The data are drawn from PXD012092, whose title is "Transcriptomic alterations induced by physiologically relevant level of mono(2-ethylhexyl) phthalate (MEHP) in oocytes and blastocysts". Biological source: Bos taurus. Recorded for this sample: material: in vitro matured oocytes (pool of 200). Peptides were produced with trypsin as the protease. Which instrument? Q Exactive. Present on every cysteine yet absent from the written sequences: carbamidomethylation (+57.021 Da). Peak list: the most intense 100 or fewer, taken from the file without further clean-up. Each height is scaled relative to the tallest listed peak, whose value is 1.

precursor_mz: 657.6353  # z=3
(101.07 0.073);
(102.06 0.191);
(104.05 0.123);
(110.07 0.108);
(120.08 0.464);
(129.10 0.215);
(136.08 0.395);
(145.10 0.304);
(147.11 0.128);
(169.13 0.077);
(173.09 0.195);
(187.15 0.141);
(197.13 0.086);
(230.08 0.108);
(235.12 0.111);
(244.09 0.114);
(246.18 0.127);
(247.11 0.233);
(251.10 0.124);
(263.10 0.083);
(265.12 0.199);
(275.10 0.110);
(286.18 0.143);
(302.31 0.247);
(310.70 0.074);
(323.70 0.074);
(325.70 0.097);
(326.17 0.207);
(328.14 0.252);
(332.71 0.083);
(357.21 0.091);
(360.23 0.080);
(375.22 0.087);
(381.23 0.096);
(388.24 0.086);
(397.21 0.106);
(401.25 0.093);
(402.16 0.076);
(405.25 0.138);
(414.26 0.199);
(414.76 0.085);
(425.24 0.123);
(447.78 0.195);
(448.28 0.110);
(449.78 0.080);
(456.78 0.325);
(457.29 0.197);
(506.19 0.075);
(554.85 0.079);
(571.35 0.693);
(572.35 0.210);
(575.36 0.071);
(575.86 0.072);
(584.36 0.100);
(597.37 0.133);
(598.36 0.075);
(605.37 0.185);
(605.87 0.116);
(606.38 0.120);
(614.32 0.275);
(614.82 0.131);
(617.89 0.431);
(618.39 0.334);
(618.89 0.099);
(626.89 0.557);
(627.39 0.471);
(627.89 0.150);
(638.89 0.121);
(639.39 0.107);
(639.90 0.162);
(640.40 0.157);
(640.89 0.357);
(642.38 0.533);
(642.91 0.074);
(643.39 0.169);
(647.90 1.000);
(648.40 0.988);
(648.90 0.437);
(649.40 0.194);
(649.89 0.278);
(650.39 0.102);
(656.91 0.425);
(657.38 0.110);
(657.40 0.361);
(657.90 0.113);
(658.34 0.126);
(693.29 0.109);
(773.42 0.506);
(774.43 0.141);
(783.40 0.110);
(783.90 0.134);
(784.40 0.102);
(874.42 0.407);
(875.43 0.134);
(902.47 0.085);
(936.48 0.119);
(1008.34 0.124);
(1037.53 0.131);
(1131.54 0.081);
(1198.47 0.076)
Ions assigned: 102.06 = imm(E); 104.05 = imm(M); 120.08 = imm(F); 129.10 = y1-H2O; 136.08 = imm(Y); 145.10 = a2; 147.11 = y1; 173.09 = b2; 244.09 = internal DAG; 246.18 = y2; 286.18 = y5++; 326.17 = internal PVE; 357.21 = y3-H2O; 375.22 = y3; 397.21 = internal APVE; 402.16 = b4; 425.24 = internal PVEV; 506.19 = internal FDNE; 571.35 = y5; 572.35 = y5 M+1; 642.38 = y6; 643.39 = y6 M+1; 693.29 = b7; 773.42 = y7; 774.43 = y7 M+1; 902.47 = y8; 1131.54 = y10; 1198.47 = b11
Matches:
* TANDAGYFDNEMAPVEVK [firm]
Formula: C85H127N21O31S
Mass error: +5.7 ppm
Taxon: Bos taurus
Observed mass: 1969.884 Da
Stretches of unproven order: T1-A2, N3-D4, A5-Y7, D9-N10, P14-V15